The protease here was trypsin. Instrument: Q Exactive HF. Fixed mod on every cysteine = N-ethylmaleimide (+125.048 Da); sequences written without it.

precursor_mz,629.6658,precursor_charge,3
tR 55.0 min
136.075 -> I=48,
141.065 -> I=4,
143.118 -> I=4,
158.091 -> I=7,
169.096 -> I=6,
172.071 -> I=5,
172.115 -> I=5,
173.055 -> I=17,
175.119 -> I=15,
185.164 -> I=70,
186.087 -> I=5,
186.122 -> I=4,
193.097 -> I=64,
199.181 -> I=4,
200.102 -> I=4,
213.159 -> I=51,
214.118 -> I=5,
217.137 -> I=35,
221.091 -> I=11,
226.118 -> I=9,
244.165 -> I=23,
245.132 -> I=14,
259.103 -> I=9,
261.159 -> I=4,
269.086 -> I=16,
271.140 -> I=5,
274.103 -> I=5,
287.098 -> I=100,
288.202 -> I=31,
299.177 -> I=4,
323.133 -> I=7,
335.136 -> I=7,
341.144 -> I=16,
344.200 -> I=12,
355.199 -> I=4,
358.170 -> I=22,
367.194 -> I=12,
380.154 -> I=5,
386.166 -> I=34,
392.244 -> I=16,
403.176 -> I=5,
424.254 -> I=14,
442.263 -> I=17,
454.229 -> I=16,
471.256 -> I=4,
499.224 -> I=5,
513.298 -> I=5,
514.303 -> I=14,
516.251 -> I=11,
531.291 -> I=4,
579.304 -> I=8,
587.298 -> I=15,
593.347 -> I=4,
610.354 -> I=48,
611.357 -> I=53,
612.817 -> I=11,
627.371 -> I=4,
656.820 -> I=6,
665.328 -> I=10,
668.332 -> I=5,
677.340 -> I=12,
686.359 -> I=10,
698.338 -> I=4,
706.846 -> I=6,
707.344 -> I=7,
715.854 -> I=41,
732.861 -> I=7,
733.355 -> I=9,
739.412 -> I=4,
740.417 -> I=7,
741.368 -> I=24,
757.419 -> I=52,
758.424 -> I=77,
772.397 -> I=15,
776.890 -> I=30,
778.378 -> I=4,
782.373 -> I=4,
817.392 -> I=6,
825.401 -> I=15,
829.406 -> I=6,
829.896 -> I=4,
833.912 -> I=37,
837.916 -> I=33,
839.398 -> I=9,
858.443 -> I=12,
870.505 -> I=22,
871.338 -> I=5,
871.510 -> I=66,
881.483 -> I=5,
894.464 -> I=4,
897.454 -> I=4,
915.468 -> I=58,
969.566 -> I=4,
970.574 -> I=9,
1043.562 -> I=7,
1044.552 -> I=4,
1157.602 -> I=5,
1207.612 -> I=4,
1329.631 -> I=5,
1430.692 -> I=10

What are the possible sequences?
VIMITGDNKGTAVAICR
Reliability: 0.99

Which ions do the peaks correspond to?
158.091 is y1-NH3; 175.119 is y1; 185.164 is a2; 213.159 is b2; 274.103 is int TGD; 344.200 is b3; 358.170 is int DNK; 403.176 is y2; 499.224 is y3-NH3; 516.251 is y3; 579.304 is y10++; 587.298 is y4; 656.820 is y12-NH3++; 665.328 is y12++; 686.359 is y5; 706.846 is y13-H2O++; 707.344 is y13-NH3++; 715.854 is y13++; 772.397 is y14++; 829.406 is y15-NH3++; 837.916 is y15++; 858.443 is y7; 894.464 is y16++; 897.454 is y8-H2O; 915.468 is y8; 1043.562 is y9; 1157.602 is y10; 1430.692 is y13
Further peaks fit a co-eluting peptide: DGNVIFPAPTPK [z=2] - 173.055 is b2; 244.165 is y2; 287.098 is b3; 386.166 is b4; 442.263 is y4; 513.298 is y5; 610.354 is y6; 757.419 is y7; 870.505 is y8